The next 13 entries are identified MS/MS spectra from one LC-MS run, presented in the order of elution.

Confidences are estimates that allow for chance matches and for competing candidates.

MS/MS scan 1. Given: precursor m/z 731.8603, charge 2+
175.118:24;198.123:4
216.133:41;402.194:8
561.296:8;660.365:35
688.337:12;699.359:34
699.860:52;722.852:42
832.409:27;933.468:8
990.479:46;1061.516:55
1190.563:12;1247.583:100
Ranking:
#1 SKGEAGTGDVSEAVR: almost certain, 99%
Precursor error: +0.1 ppm; Explained intensity: 83%; Neutral mass: 1461.706 Da; Residues the ladder does not order: G8-D9, S11-V14
Identified fragments: y1 = 175.118, b2-H2O = 198.123, b2 = 216.133, b4 = 402.194, y5 = 561.296, y6 = 660.365, y14++ = 688.337, p-H2O++ = 722.852, y8 = 832.409, y9 = 933.468, y10 = 990.479, y11 = 1061.516, y12 = 1190.563, y13 = 1247.583

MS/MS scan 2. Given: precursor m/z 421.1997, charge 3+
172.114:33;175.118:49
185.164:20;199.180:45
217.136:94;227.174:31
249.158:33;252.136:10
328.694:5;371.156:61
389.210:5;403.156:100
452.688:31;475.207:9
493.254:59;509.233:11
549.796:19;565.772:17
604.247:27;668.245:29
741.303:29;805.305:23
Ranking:
#1 MLIVHEC[Carbamidomethyl]M[Oxidation]GR: almost certain, 99%
Precursor error: -0.4 ppm; Explained intensity: 75%; Neutral mass: 1260.577 Da; Residues the ladder does not order: E6-G9
Identified fragments: y1 = 175.118, int(LI-CO) = 199.180, a2 = 217.136, int(LI) = 227.174, y6-CH4SO++ = 371.156, y6++ = 403.156, y7++ = 452.688, y4-CH4SO = 475.207, y8++ = 509.233, y9++ = 565.772, y5-CH4SO = 604.247, y5 = 668.245, y6-CH4SO = 741.303, y6 = 805.305

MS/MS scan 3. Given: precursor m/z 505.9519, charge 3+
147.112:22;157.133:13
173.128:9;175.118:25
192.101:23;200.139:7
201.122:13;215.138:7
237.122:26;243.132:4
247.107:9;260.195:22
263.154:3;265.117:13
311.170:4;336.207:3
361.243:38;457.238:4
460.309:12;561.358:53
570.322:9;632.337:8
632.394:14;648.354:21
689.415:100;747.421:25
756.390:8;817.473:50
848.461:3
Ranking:
#1 AKEQLEGAGATVTLK: almost certain, 99%
Precursor error: +2.3 ppm; Explained intensity: 69%; Neutral mass: 1514.834 Da; Residues the ladder does not order: A1-K2, E3-Q4
Identified fragments: y1 = 147.112, int(TV-CO) = 173.128, b2 = 200.139, int(TV) = 201.122, int(TL) = 215.138, int(LE) = 243.132, y2 = 260.195, b3-H2O = 311.170, y7-H2O++ = 336.207, y3 = 361.243, b4 = 457.238, y4 = 460.309, y5 = 561.358, b5 = 570.322, y6 = 632.394, y7 = 689.415, b7 = 756.390, y9 = 817.473

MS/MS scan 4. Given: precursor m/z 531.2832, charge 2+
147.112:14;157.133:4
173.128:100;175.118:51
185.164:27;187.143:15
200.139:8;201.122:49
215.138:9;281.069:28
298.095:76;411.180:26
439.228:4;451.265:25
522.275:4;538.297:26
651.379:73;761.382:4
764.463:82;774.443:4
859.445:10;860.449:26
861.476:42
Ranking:
#1 C[Carbamidomethyl]HLLVTYR: almost certain, 99%
Precursor error: +2.9 ppm; Explained intensity: 73%; Neutral mass: 1060.552 Da; Residues the ladder does not order: T6-Y7
Identified fragments: int(VT-CO) = 173.128, y1 = 175.118, int(VT) = 201.122, b2 = 298.095, b3 = 411.180, y3 = 439.228, y7++ = 451.265, p-H2O++ = 522.275, y4 = 538.297, y5 = 651.379, y6 = 764.463

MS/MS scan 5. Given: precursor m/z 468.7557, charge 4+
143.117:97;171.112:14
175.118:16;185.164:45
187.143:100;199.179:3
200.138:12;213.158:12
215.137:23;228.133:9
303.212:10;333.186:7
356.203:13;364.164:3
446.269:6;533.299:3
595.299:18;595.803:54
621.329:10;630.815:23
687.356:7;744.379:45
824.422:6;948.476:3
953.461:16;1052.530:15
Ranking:
#1 GITINIAHVEYQTEKR: almost certain, 99%
Precursor error: +1.9 ppm; Explained intensity: 73%; Neutral mass: 1870.994 Da; Residues the ladder does not order: G1-I2, T3-I4, Y11-Q12, T13-E14
Identified fragments: a2 = 143.117, b2 = 171.112, y1 = 175.118, int(IT-CO) = 187.143, int(IN-CO) = 200.138, int(IT) = 215.137, int(IN) = 228.133, y2 = 303.212, y4 = 533.299, y9++ = 595.299, y10++ = 630.815, y11++ = 687.356, y12++ = 744.379, y6 = 824.422, y7 = 953.461, y8 = 1052.530

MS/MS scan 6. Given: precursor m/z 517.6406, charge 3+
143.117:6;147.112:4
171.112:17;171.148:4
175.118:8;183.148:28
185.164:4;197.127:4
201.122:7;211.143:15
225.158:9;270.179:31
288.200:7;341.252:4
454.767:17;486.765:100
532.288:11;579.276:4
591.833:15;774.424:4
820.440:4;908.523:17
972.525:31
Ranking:
#1 IGVVPIPTNKPM[Oxidation]IR: almost certain, 99%
Precursor error: -0.9 ppm; Explained intensity: 89%; Neutral mass: 1549.900 Da; Residues the ladder does not order: I1-G2, P5-I6, P7-T8, N9-K10, P11-M12
Identified fragments: a2 = 143.117, b2 = 171.112, y1 = 175.118, int(PI-CO) = 183.148, int(VP) = 197.127, int(PI) = 211.143, b3 = 270.179, y2 = 288.200, y8-CH4SO++ = 454.767, y8++ = 486.765, y4 = 532.288, y10++ = 591.833, y6 = 774.424, y8-CH4SO = 908.523, y8 = 972.525

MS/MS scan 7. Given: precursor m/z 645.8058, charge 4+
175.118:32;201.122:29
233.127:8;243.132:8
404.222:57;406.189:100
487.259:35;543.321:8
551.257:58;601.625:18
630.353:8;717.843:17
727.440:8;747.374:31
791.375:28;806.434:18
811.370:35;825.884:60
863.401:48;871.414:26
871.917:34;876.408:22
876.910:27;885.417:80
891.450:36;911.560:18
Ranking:
#1 REELVEEYRETFSTPYM[Oxidation]AASR: highly likely, 90%
Precursor error: -0.8 ppm; Explained intensity: 69%; Neutral mass: 2579.194 Da; Residues the ladder does not order: R1-E7, Y8-T11, S13-T14, P15-Y16, A18-S20
Identified fragments: y1 = 175.118, int(EL) = 243.132, y4 = 404.222, y7++ = 406.189, y5-CH4SO = 487.259, y5 = 551.257, b11++ = 717.843, y7-CH4SO = 747.374, b12++ = 791.375, y7 = 811.370, b13-H2O++ = 825.884, b14-H2O++ = 876.408, b14-H2O++ isotope = 876.910, b7 = 885.417

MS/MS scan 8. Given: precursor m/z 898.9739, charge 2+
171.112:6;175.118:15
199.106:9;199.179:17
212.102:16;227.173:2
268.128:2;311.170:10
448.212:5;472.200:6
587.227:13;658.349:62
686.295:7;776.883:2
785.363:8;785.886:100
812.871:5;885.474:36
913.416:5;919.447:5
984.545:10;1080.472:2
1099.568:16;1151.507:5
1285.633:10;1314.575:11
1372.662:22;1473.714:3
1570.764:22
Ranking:
#1 IIPTSGEDVVQPLSADR: almost certain, 99%
Precursor error: +0.9 ppm; Explained intensity: 82%; Neutral mass: 1795.933 Da; Residues the ladder does not order: G6-E7, V10-Q11, P12-L13, S14-D16
Identified fragments: int(PT-CO) = 171.112, y1 = 175.118, int(PT) = 199.106, a2 = 199.179, b2 = 227.173, y4 = 448.212, int(PTSGE) = 472.200, int(PTSGED) = 587.227, y6 = 658.349, y15-H2O++ = 776.883, y15++ = 785.886, y8 = 885.474, y9 = 984.545, y10 = 1099.568, y12 = 1285.633, y13 = 1372.662, y14 = 1473.714, y15 = 1570.764

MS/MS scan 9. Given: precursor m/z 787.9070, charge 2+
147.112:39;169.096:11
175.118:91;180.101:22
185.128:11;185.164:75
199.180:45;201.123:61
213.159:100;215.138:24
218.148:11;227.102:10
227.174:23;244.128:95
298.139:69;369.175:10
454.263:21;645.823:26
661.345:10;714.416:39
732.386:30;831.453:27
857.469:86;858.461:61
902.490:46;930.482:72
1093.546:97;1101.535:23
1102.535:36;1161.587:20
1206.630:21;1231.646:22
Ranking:
#1 APEALYSEPDLTLR: almost certain, 99%
Precursor error: +0.4 ppm; Explained intensity: 31%; Neutral mass: 1573.799 Da; Residues the ladder does not order: A1-P2, S7-E8, P9-L13
Identified fragments: b2 = 169.096, y1 = 175.118, b3 = 298.139, b4 = 369.175, y6 = 714.416, y8 = 930.482, y9 = 1093.546, y10 = 1206.630

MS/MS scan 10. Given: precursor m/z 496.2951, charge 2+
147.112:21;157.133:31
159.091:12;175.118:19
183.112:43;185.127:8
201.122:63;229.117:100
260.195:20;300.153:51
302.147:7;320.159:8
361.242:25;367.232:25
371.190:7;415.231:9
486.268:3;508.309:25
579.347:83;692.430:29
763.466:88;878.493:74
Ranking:
#1 LDAIAFTIK: almost certain, 99%
Precursor error: +0.7 ppm; Explained intensity: 85%; Neutral mass: 990.576 Da; Residues the ladder does not order: none
Identified fragments: y1 = 147.112, int(AI-CO) = 157.133, int(AI) = 185.127, a2 = 201.122, b2 = 229.117, y2 = 260.195, b3 = 300.153, int(AFT-H2O) = 302.147, int(AFT) = 320.159, y3 = 361.242, int(DAIA) = 371.190, y4 = 508.309, y5 = 579.347, y6 = 692.430, y7 = 763.466, y8 = 878.493

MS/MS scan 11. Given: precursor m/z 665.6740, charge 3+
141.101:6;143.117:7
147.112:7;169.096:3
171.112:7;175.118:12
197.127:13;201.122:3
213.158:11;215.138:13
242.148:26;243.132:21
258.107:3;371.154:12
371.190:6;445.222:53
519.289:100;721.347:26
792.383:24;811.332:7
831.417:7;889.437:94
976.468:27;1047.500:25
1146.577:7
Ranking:
#1 GALEYTTIVASPASDPAGFK: almost certain, 99%
Precursor error: +0.2 ppm; Explained intensity: 95%; Neutral mass: 1994.000 Da; Residues the ladder does not order: G1-L3, Y5-I8, S14-D15, P16-F19
Identified fragments: int(PA-CO) = 141.101, int(VA-CO) = 143.117, y1 = 147.112, int(PA) = 169.096, int(VA) = 171.112, int(TI-H2O) = 197.127, int(IV) = 213.158, int(TI) = 215.138, b3 = 242.148, int(LE) = 243.132, int(PASD) = 371.154, b4 = 371.190, y9++ = 445.222, y5 = 519.289, y7 = 721.347, y8 = 792.383, b8-H2O = 831.417, y9 = 889.437, y10 = 976.468, y11 = 1047.500, y12 = 1146.577

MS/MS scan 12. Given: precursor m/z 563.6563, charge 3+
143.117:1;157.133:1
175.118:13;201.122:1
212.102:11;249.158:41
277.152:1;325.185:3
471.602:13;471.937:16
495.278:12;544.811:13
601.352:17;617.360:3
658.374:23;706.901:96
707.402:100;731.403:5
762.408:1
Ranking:
#1 YIPNLVARPFELTR: almost certain, 99%
Precursor error: +3.6 ppm; Explained intensity: 97%; Neutral mass: 1687.947 Da; Residues the ladder does not order: Y1-I2, A7-R8, P9-T13
Identified fragments: y1 = 175.118, int(PN) = 212.102, a2 = 249.158, b2 = 277.152, int(IPN) = 325.185, y12+++ = 471.602, y12+++ isotope = 471.937, y8++ = 495.278, y9++ = 544.811, y10++ = 601.352, y11++ = 658.374, y12++ = 706.901, y12++ isotope = 707.402, y6 = 762.408

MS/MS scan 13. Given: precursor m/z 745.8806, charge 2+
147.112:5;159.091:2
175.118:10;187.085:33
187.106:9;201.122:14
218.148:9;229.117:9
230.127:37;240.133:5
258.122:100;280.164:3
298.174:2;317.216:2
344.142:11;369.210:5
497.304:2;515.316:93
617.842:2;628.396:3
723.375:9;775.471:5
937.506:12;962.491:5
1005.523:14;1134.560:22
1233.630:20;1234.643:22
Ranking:
#1 AWVEDDFIPTVAK: almost certain, 99%
Precursor error: +0.9 ppm; Explained intensity: 82%; Neutral mass: 1489.747 Da; Residues the ladder does not order: A1-W2, P9-T10
Identified fragments: y1 = 147.112, imm(W) = 159.091, y2-NH3 = 201.122, y2 = 218.148, int(VE) = 229.117, a2 = 230.127, b2 = 258.122, int(PTV-H2O) = 280.164, int(PTV) = 298.174, y3 = 317.216, int(VED) = 344.142, int(PTVA) = 369.210, y5-H2O = 497.304, y5 = 515.316, y6 = 628.396, y7 = 775.471, y9 = 1005.523, y10 = 1134.560, y11 = 1233.630, y11 isotope = 1234.643

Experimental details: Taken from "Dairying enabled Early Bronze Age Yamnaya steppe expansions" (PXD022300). Ancient dental calculus from individuals of the western Eurasian steppe, from the Eneolithic to the Late Bronze Age, was analysed by shotgun palaeoproteomics. The aim was to detect dietary milk proteins and their animal source, and to test whether dairying began at the start of the Early Bronze Age. Each run is one individual's calculus extract. Sample details: organism: Homo sapiens; material: dental calculus (ancient). The digesting enzyme was trypsin. The data come from Q Exactive HF.